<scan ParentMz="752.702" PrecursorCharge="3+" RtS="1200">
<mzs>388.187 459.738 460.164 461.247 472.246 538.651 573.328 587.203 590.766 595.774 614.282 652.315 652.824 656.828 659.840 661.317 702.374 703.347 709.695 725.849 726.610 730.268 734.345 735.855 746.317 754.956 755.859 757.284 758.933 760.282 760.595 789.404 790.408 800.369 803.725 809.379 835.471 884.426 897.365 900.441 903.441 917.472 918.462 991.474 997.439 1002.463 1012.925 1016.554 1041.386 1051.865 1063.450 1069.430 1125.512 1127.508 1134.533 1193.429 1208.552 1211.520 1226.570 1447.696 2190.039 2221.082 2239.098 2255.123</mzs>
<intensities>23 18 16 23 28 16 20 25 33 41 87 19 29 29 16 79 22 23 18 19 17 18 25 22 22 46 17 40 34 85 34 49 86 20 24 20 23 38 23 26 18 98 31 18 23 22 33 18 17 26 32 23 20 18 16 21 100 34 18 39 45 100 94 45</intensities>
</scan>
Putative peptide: EIATHQETSQTLQSELNQAK
Match probability: 0.90
Alternative assignments: nothing close
Modifications: none
Monoisotopic mass: 2255.1030 Da
Explained intensity: 25%
Backbone bonds with an ion: 9 of 19
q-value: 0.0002
Protein match: Kinesin motor domain-containing protein (PDIGIT_LOCUS701, A0A9W4XDF8)
Taxon: Periconia digitata
Measured neutral mass: 2255.084 Da
Assigned peaks: 573.328: y5, 661.317: b12-18^2+, 702.374: y6, 709.695: y19^3+, 725.849: b13-17^2+, 734.345: b13^2+, 789.404: y7, 809.379: b7, 900.441: y8-17, 917.472: y8, 997.439: b9, 1125.512: b10, 1208.552: b11-18, 1226.570: b11

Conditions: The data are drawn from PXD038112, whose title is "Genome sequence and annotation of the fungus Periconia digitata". The sample was obtained from Periconia digitata. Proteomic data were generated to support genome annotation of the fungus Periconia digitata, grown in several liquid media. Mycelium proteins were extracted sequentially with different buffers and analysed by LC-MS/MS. Recorded for this sample: strain: Y3 (CNCM I-4278); material: mycelium. The digest was prepared with trypsin. Instrument used: timsTOF Pro.